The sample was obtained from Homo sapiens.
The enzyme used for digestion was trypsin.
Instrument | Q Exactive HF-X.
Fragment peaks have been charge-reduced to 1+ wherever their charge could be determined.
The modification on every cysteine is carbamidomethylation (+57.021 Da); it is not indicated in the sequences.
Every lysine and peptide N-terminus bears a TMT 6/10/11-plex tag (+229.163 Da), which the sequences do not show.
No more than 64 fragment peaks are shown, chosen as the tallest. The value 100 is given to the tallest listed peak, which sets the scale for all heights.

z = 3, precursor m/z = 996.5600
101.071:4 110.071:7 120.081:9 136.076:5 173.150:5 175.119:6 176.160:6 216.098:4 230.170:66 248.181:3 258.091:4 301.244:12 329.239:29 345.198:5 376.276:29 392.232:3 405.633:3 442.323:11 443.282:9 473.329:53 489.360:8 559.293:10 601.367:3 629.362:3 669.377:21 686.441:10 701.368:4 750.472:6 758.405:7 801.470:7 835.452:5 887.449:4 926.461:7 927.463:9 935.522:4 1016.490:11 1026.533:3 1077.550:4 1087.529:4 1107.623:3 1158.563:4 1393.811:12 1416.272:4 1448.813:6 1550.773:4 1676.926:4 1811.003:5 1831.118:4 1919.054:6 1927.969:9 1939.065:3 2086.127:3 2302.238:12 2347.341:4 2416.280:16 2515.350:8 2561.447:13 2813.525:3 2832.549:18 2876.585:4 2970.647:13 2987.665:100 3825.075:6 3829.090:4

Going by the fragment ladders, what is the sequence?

The 3+ precursor ion, m/z 996.5600, has neutral mass 2986.658 Da.

y series, reading in from the C-terminus, initial value water plus a proton (19.018):
y1 376.276: +357.258 = K(+229.16)
y2 473.329: +97.053 = P
y4 686.441: +213.112 = a gap that fits G + R, or N + V (order open)
y5 801.470: +115.029 = D
Mass difference, last y ion to MH+: 2186.20 = a gap that this step does not resolve

Reading from the N-terminal end, the b series starts at a proton (1.007):
b1 329.239: +328.232 = V with the terminal +229.16
b2 443.282: +114.043 = N
b3 629.362: +186.080 = W
b4 758.405: +129.043 = E
b5 887.449: +129.044 = E
b6 1016.490: +129.041 = E
b7 1087.529: +71.039 = A
b8 1158.563: +71.034 = A
b(n) 2302.238: +1143.675 = a gap that this step does not resolve
b(n) 2416.280: +114.042 = N
b(n) 2515.350: +99.070 = V
From the final b ion to the full peptide (MH+, water subtracted): 454.30 = a gap that fits K(+229.16) + P (order open)

Between the cleavages of b 1158.563 and y 801.470, by the precursor mass: 1028.64 = a gap that this step does not resolve

Together the steps give VNWEEEAA[gap 1028.64]DNVPK, with each open stretch written as its mass.

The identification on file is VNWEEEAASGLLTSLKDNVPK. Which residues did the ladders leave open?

SGLLTSLK(tmt) accounts for the 1028.64 gap (calc. 1028.643).
Peptide mass: 2986.658 Da (calculated).

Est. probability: 0.99
Marked peaks:
376.276,y1
473.329,y2
686.441,y4
801.470,y5
329.239,b1
443.282,b2
629.362,b3
758.405,b4
887.449,b5
1016.490,b6
1087.529,b7
1158.563,b8
2302.238,b17
2416.280,b18
2515.350,b19
392.232,y5-H2O^2
301.244,a1
601.367,a3
2987.665,precursor
216.098,int. ASG
230.170,cleaved tag